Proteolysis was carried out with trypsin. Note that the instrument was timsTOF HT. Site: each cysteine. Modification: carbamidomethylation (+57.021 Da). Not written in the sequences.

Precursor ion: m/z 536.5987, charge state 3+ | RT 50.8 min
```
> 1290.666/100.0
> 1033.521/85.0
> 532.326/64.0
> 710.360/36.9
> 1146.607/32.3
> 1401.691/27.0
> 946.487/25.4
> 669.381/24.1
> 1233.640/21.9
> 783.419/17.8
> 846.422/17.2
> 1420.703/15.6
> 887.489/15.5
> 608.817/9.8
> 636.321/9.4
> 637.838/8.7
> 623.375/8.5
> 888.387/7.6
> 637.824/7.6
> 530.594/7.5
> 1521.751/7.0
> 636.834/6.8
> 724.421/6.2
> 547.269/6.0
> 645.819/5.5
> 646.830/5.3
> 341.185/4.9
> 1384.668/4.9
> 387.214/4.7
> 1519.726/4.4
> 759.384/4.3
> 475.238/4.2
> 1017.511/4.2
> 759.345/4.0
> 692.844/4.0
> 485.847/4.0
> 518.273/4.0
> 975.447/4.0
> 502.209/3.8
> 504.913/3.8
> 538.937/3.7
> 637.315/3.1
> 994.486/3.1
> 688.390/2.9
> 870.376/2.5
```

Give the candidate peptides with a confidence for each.
#1 STEGSISYNHPFIR 99%

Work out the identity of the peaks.
ion	m/z
internal SYNH	502.209
prec-H2O+++	530.594
y4+	532.326
y10-NH3++	608.817
y11-H2O++	636.834
y11-NH3++	637.315
y5+	669.381
y12++	710.360
y6+	783.419
y7+	946.487
y8+	1033.521
y9+	1146.607
y10+	1233.640
y11+	1290.666
y12-H2O+	1401.691

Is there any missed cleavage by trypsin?
None.

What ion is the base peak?
Ion y11+ is the peak at m/z 1290.666: the last 11 residues (GSISYNHPFIR), charge 1+.

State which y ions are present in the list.
y4, y5, y6, y7, y8, y9, y10, y11 and y12.

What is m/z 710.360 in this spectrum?
That peak, m/z 710.360, is y12++: the last 12 residues (EGSISYNHPFIR), charge 2+.